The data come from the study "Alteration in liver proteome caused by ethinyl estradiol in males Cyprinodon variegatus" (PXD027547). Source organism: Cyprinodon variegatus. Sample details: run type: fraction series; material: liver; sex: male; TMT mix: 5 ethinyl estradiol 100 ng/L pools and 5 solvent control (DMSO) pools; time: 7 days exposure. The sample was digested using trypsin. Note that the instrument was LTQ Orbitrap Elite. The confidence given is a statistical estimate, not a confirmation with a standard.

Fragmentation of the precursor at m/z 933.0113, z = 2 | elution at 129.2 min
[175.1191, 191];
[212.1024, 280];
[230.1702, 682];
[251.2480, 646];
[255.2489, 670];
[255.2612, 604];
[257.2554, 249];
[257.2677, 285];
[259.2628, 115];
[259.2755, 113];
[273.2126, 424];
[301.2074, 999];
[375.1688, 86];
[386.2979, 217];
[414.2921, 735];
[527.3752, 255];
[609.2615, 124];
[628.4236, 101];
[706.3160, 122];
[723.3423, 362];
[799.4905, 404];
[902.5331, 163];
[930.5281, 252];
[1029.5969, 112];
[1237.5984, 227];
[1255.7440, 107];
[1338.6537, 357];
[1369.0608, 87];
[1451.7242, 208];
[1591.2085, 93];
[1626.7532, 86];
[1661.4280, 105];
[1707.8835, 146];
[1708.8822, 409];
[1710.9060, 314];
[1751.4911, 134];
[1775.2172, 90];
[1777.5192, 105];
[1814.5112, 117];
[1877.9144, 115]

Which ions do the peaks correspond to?
y1 = 175.1191, y6 = 723.3423, y11 = 1237.5984, y12 = 1338.6537, y13 = 1451.7242, b1 = 301.2074, b2 = 414.2921, b3 = 527.3752, b4 = 628.4236, b6 = 799.4905, b7 = 930.5281, b8 = 1029.5969, y5-NH3 = 609.2615, y6-NH3 = 706.3160, a1 = 273.2126, a2 = 386.2979, a7 = 902.5331, int(PN) = 212.1024, int(PNY) = 375.1688, whole tag = 230.1702

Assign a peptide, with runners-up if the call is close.
[TMT6plex]-AIITNGMVIPNYSSR
Estimated probability: 0.99
Other candidates: n/a

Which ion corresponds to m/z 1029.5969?
m/z 1029.5969 is assigned as b8, that is, the first 8 residues (AIITNGMV), charge 1+.

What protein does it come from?
Urocanate hydratase (A0A3Q2CGQ3), residues 174 to 188.